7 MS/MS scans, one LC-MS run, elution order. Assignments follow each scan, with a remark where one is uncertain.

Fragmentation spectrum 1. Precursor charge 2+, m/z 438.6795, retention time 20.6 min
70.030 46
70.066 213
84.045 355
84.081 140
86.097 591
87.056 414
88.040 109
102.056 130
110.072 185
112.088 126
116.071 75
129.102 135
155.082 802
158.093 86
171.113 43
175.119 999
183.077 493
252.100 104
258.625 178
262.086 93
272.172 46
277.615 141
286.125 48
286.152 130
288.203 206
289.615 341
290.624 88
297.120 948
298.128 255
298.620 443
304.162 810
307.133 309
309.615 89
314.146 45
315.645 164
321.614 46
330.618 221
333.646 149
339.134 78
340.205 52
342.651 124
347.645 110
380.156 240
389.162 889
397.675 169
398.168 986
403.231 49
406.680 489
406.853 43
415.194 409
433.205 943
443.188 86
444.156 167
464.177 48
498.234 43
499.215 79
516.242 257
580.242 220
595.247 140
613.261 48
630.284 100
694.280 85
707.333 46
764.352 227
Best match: (pyro)-QANM(ox)EER [secure, 99%]
Mass error: +0.1 ppm
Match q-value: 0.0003
Peaks accounted for:
mz,ion
84.045,a1
87.056,imm N
102.056,imm E
112.088,imm R-17
155.082,a2
158.093,y1-17
175.119,y1
183.077,b2
258.625,y4-64^2
262.086,internal NM(ox)
286.152,y2-18
290.624,y4^2
297.120,b3
304.162,y2
315.645,y5-64^2
339.134,y5-17^2
347.645,y5^2
380.156,b4-64
406.680,precursor-64^2
415.194,y3-18
433.205,y3
444.156,b4
516.242,y4-64
580.242,y4
630.284,y5-64
694.280,y5

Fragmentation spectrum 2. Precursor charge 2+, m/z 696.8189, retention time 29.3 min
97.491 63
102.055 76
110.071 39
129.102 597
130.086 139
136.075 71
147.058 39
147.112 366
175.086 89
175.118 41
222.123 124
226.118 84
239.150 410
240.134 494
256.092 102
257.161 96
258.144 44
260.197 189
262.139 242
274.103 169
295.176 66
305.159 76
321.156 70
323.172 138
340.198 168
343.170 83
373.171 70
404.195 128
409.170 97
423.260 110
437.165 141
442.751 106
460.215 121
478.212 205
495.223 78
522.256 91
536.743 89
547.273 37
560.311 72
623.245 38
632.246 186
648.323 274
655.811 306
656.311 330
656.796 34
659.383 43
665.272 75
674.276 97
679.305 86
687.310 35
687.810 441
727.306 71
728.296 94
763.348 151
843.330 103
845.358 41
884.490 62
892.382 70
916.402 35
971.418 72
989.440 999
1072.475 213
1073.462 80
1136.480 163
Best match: QKM(ox)PEDGLSEDK [secure, 99%]
Mass error: -0.4 ppm
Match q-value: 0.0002
Peaks accounted for:
mz,ion
102.055,imm E
129.102,y1-18
130.086,y1-17
147.112,y1
239.150,b2-18
240.134,b2-17
257.161,b2
258.144,internal GLS
262.139,y2
340.198,b3-64
373.171,y3-18
404.195,b3
478.212,y4
495.223,y9^2
648.323,y6
687.810,precursor-18^2
727.306,b6-18
728.296,b6-17
763.348,y7
892.382,y8
971.418,y9-18
989.440,y9
1072.475,y10-64
1136.480,y10

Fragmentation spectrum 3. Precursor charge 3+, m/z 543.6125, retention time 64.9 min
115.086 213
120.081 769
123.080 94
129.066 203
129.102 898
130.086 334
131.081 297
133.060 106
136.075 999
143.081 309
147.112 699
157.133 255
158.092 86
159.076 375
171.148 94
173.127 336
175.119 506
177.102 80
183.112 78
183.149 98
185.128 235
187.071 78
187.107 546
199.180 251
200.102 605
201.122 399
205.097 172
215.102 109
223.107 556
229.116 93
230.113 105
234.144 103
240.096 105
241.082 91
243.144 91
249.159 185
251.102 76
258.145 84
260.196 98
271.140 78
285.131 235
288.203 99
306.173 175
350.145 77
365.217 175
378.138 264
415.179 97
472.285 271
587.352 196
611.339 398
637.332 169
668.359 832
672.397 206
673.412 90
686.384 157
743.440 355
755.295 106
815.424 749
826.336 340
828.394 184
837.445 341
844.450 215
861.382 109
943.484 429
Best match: QQGTQEEQLNVNLK [uncertain, 60%]
Peaks accounted for:
mz,ion
129.102,y1-18
130.086,y1-17
147.112,y1
240.096,b2-17
260.196,y2
587.352,y5

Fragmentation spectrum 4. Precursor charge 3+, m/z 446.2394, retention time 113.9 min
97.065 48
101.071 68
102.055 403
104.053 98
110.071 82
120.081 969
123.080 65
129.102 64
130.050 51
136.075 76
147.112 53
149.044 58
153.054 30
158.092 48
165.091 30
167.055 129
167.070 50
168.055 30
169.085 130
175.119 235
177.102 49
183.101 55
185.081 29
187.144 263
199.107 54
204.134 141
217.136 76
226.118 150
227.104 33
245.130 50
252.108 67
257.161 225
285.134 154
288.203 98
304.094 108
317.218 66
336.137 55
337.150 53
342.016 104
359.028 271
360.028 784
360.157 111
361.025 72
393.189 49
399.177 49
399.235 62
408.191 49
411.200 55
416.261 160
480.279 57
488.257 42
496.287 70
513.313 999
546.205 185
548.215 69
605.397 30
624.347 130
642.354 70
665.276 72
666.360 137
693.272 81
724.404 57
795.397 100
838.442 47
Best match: TLFHNPFYIGK [secure, 99%]
Mass error: -0.9 ppm
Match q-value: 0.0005
Peaks accounted for:
mz,ion
110.071,imm H
120.081,imm F
129.102,y1-18
136.075,imm Y
147.112,y1
187.144,a2
204.134,y2
317.218,y3
399.177,internal FHN
408.191,internal PFY
480.279,y4
488.257,y8^2
724.404,y6
838.442,y7

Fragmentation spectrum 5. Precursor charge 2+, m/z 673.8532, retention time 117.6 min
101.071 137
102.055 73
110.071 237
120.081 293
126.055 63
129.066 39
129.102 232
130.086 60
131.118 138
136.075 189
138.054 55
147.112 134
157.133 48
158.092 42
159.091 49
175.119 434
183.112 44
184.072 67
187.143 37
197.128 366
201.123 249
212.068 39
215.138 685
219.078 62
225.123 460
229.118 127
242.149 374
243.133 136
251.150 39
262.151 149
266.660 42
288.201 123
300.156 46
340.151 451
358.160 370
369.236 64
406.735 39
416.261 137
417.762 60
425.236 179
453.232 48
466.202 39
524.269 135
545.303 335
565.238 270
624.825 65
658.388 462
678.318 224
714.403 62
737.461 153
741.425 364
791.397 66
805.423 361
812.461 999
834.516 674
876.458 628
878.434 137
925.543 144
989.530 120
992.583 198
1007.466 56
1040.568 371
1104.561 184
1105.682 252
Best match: ELDIAM(ox)IEQLR [secure, 99%]
Mass error: +0.5 ppm
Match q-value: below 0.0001
Peaks accounted for:
mz,ion
101.071,imm Q
102.055,a1
158.092,y1-17
175.119,y1
201.123,internal LD-28
215.138,a2
219.078,internal AM(ox)
225.123,b2-18
229.118,internal LD
242.149,internal QL
243.133,b2
288.201,y2
300.156,internal DIA
340.151,b3-18
358.160,b3
416.261,y3
453.232,b4-18
524.269,b5-18
545.303,y4
658.388,y5
741.425,y6-64
805.423,y6
812.461,y7-64
876.458,y7
925.543,y8-64
989.530,y8
1040.568,y9-64
1104.561,y9

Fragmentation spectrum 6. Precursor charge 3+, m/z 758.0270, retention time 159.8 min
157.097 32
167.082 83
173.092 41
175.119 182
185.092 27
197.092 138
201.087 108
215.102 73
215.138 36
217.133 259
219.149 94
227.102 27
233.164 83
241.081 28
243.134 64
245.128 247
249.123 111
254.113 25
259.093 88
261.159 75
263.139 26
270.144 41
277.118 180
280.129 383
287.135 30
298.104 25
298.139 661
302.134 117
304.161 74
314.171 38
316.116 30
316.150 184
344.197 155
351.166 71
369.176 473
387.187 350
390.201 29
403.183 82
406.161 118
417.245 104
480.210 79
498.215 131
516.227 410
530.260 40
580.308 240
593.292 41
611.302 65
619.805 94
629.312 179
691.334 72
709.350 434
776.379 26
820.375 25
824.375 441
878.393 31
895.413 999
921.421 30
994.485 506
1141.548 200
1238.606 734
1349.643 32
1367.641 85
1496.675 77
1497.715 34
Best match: (ac)-ATTAELFEEPFVADEYIER [secure, 99%]
Mass error: +0.4 ppm
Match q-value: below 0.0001
Peaks accounted for:
mz,ion
173.092,internal TA
175.119,y1
197.092,b2-18
201.087,internal AE
215.102,b2
215.138,internal EL-28
217.133,internal PF-28
227.102,internal EP
233.164,internal LF-28
241.081,internal EE-18
243.134,internal EL
245.128,internal PF
249.123,internal FE-28
259.093,internal EE
261.159,internal LF
277.118,internal FE
287.135,y2-17
298.104,internal ADE-18
298.139,b3-18
302.134,internal TAE
304.161,y2
314.171,internal AEL
316.116,internal ADE
316.150,b3
344.197,internal PFV
369.176,b4-18
387.187,b4
390.201,internal ELF
403.183,internal TTAE
406.161,internal FEE
417.245,y3
498.215,b5-18
516.227,b5
530.260,internal PFVAD
580.308,y4
611.302,b6-18
619.805,y10^2
629.312,b6
691.334,y5-18
709.350,y5
776.379,b7
824.375,y6
878.393,y7-17
895.413,y7
994.485,y8
1141.548,y9
1238.606,y10
1349.643,y11-18
1367.641,y11
1496.675,y12

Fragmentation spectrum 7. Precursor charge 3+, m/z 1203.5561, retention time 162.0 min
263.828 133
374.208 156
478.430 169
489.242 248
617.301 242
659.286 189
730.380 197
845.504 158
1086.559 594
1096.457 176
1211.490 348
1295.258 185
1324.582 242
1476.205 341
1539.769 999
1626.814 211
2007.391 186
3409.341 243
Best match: TEEADLPPEDDDQWLDLSPDQLDQLLQDAAGR [probable, 90%]
Mass error: +0.7 ppm
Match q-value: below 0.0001
Peaks accounted for:
mz,ion
374.208,y4
489.242,y5
617.301,y6
659.286,b6
730.380,y7
1086.559,y10
1539.769,y14
1626.814,y15

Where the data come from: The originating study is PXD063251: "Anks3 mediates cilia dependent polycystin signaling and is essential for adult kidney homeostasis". The biological source of the sample is Mus musculus. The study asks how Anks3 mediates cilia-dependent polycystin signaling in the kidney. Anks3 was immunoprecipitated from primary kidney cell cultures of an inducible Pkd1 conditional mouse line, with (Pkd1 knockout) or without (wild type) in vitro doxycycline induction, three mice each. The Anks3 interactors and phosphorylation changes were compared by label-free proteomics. The digestion used trypsin. Instrument = Q Exactive Plus.